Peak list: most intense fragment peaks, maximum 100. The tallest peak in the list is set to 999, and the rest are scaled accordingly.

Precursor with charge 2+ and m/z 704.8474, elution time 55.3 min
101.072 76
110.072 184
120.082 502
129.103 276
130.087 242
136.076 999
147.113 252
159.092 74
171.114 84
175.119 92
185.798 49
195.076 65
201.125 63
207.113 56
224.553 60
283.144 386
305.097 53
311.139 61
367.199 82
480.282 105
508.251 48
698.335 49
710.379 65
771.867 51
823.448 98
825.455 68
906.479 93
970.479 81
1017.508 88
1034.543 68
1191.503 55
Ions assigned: imm Q = 101.072; imm F = 120.082; y(1)-H2O = 129.103; y(1)-NH3 = 130.087; imm Y = 136.076; y(1) = 147.113; int. LG = 171.114; a(2) = 283.144; b(2) = 311.139; y(3) = 367.199; y(4) = 480.282; y(6) = 710.379; y(7) = 823.448; y(8) = 970.479
Putative peptide: YFQM(ox)LTELGYK
Confidence in the match: 0.99
Mods: oxidation on M4
Chemical formula: C66H97N13O19S
Monoisotopic mass: 1407.6744 Da
Precursor error: +4.1 ppm
Intensity explained: 73%
Cleavages seen: 7 of 10
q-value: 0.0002
Protein: 2-isopropylmalate synthase (SMACR_05453, A0A8S8ZLV2)
Residues: 59-69
Protein's organism: Sordaria macrospora
Observed mass: 1407.680 Da

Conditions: This sample is of Sordaria macrospora origin. The proteins were cleaved with trypsin. Recorded with HCD fragmentation (instrument: Q Exactive HF).